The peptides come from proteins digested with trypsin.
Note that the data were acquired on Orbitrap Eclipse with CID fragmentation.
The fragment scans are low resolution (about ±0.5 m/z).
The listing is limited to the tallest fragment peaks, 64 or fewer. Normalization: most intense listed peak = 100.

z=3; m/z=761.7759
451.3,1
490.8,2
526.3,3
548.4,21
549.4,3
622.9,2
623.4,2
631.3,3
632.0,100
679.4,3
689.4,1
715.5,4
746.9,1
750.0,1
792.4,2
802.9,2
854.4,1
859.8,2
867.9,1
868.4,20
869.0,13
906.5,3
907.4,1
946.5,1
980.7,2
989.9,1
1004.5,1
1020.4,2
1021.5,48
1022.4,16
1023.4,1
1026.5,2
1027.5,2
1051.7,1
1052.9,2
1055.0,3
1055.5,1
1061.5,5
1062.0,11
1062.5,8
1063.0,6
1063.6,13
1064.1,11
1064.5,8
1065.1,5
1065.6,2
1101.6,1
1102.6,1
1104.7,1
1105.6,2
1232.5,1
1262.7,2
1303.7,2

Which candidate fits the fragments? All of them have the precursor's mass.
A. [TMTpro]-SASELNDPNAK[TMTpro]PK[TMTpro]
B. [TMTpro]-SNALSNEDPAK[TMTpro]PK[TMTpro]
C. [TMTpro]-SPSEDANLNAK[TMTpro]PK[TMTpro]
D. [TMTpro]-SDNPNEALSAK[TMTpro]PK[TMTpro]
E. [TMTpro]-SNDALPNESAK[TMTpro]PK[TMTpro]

The answer is A.

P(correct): 99%
Fragment assignments:
m/z 526.3: y4²⁺
m/z 548.4: y2
m/z 549.4: y2 iso1
m/z 632.0: y6²⁺
m/z 679.4: b4
m/z 792.4: b5
m/z 868.4: b11²⁺
m/z 906.5: b6
m/z 907.4: b6 iso1
m/z 980.7: y3
m/z 1021.5: b7
m/z 1022.4: b7 iso1
m/z 1262.7: y6
m/z 1303.7: b10